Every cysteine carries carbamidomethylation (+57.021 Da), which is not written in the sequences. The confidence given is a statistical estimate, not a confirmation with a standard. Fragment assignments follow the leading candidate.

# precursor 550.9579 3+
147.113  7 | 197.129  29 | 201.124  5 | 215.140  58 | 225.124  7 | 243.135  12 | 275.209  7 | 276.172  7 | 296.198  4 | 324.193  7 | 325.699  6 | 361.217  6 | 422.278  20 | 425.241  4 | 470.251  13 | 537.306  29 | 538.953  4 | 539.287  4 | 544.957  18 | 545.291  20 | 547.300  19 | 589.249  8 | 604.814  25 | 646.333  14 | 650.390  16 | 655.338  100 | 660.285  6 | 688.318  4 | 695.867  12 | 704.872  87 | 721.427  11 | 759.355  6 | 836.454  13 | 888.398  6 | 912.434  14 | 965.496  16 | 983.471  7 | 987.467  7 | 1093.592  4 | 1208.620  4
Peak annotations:
655.338: y11(2+)
704.872: y12(2+)
215.140: a2
537.306: y4
604.814: y10(2+)
545.291: parent-H2O(3+)+i
422.278: y3
547.300: y9(2+)
544.957: parent-H2O(3+)
965.496: y8
650.390: y5
646.333: y11-H2O(2+)
912.434: b8-H2O
470.251: y12(3+)
836.454: y7
243.135: b2
695.867: y12-H2O(2+)
721.427: y6
983.471: b9-H2O
147.113: y1
225.124: b2-H2O
324.193: b3-H2O
276.172: int. FK
275.209: y2
361.217: y6(2+)
325.699: y5(2+)
201.124: int. VT
425.241: b4-H2O
1208.620: y10
1093.592: y9
Best match: EIVTDKEDALDFKK
Assignment confidence: confident
PTMs: none
Formula: C73H119N17O26
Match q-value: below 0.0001
Neutral mass: 1649.852 Da

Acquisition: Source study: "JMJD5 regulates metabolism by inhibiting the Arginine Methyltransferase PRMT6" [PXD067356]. Species listed for the study: Homo sapiens and Mus musculus. Digestion enzyme: trypsin. The fragmentation method was HCD, and the measurements were made on Orbitrap Fusion Lumos.